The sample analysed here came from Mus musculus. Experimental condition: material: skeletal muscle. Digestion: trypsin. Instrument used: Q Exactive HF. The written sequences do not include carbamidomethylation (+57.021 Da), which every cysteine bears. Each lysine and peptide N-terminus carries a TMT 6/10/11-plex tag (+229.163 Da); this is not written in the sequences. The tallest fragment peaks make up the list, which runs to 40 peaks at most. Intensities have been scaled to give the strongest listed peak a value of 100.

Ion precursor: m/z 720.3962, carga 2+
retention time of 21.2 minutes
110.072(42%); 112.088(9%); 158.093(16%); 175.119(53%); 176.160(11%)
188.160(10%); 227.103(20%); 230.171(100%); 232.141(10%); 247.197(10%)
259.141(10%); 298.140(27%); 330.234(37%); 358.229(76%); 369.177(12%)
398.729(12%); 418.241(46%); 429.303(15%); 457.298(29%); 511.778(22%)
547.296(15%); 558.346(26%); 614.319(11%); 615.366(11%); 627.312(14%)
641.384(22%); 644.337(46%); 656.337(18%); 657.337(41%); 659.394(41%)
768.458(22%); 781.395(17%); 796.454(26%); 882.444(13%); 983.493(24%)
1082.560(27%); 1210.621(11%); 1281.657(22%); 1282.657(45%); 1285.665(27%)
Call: QVTTHPEAATR
Confidence in the match: high, 99%
Chemical formula: C58[13C]4H103N18[15N]O20; Theoretical neutral mass: 1438.7731 Da; Precursor error: +3.3 ppm; Backbone bonds with an ion: 8 of 10; Source protein: Xin actin-binding repeat-containing protein 2 (Xirp2, Q4U4S6); Position in protein: 2823-2833; Taxon: Mus musculus; Stretches of unproven order: P6-E7, A9-T10
Explained peaks: 110.07 immonium H | 112.09 immonium R-17 | 158.09 y1-17 | 175.12 y1 | 227.10 PE internal | 230.17 tag ion | 259.14 y2-17 | 298.14 PEA internal | 330.23 a1 | 358.23 b1 | 369.18 PEAA internal | 398.73 b5(2+) | 418.24 y4 | 429.30 a2 | 457.30 b2 | 511.78 b7(2+) | 547.30 b8(2+) | 558.35 b3 | 627.31 y6-17 | 641.38 b4-18 | 644.34 y6 | 659.39 b4 | 768.46 a5 | 781.40 y7 | 796.45 b5 | 882.44 y8 | 983.49 y9 | 1082.56 y10